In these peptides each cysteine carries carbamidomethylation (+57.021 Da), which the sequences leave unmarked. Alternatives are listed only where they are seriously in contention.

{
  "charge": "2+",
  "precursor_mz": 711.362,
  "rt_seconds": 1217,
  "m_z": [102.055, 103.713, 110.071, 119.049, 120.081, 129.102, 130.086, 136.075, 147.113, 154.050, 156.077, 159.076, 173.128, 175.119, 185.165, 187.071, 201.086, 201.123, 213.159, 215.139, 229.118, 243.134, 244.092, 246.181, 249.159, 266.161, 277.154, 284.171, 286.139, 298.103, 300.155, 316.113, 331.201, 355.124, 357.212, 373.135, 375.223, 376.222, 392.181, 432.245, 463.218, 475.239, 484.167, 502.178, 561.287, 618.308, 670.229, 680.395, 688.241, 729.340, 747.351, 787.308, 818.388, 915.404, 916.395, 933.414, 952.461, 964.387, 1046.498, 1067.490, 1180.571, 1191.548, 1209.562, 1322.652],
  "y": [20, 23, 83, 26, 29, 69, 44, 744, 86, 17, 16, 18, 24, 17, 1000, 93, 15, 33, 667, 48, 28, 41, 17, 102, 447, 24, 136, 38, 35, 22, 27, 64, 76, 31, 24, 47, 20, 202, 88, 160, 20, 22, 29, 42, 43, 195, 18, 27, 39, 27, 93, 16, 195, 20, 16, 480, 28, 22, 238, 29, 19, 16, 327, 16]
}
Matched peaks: y1 +K at 147.113, y2 +V at 246.181, y3 +E at 375.223, y4 +G at 432.245, y5 +E at 561.287, y6 +G at 618.308, y7 +E at 747.351, y8 +A at 818.388, y9 +D at 933.414, y10 +I at 1046.498, y11 +Y at 1209.562, y12 +I at 1322.652, b2 +VI at 213.159, b3 +Y at 376.222, y1-H2O at 129.102, y1-NH3 at 130.086, y3-H2O at 357.212, y7-H2O at 729.340, y9-H2O at 915.404, y9-NH3 at 916.395, y11-H2O at 1191.548, a2 at 185.165, internal-DA-CO at 159.076, internal-DA at 187.071, internal-AE at 201.086, internal-ID-CO at 201.123, internal-ID at 229.118, internal-GEG at 244.092, internal-IY-CO at 249.159, internal-IY at 277.154, internal-GEV at 286.139, internal-DAE-H2O at 298.103, internal-IDA at 300.155, internal-DAE at 316.113, internal-DAEG at 373.135, internal-YID at 392.181, internal-YIDA at 463.218, immonium E at 102.055, immonium Y at 136.075
Peptide: VIYIDAEGEGEVK
Estimated confidence: secure
PTMs: none | Calculated mass: 1420.7086 Da | Matched intensity: 88% | Backbone bonds with an ion: 12 of 12 | Source protein: DNA-directed RNA polymerase subunit alpha (rpoA, A3DJK1) | Order taken from the database: none

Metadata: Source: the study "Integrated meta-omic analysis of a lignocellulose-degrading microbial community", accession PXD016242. The sample: organism: SEM1b microbial consortium (Ruminiclostridium thermocellum, Coprothermobacter proteolyticus, Methanothermobacter thermautotrophicus and others); material: cells from culture; medium: spruce cellulose medium; time: 13 h. Enzymatic digestion was performed using trypsin. Instrument = Q Exactive; fragmentation = HCD.